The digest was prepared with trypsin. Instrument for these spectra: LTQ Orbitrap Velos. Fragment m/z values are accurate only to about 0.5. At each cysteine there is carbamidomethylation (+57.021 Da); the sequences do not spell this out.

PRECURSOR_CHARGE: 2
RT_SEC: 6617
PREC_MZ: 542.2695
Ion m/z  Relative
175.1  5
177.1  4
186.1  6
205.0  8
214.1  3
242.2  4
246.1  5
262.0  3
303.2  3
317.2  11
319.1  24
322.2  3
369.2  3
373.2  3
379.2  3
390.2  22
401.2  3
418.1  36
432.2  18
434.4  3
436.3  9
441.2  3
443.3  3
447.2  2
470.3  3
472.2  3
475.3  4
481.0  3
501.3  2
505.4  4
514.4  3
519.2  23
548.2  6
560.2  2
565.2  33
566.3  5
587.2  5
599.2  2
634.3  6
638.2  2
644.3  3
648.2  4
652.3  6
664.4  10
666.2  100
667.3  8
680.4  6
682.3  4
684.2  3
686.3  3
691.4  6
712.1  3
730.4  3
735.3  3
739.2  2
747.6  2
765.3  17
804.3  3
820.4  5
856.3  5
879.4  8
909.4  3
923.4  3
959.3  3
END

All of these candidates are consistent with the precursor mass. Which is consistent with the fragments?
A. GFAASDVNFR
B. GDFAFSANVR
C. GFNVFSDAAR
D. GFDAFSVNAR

Answer: C (GFNVFSDAAR). The b and y ions that match come to 9 for A, 2 for B, 14 for C and 5 for D.

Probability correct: 99%
What each peak is: 175.1 y1; 246.1 y2; 317.2 y3; 432.2 y4; 519.2 y5; 666.2 y6; 765.3 y7; 879.4 y8; 205.0 b2; 319.1 b3; 418.1 b4; 565.2 b5; 652.3 b6; 909.4 b9; 501.3 y5-H2O; 648.2 y6-H2O; 401.2 b4-NH3; 548.2 b5-NH3; 634.3 b6-H2O; 820.4 b8-H2O; 177.1 a2; 390.2 a4; 566.3 b5 isotope; 667.3 y6 isotope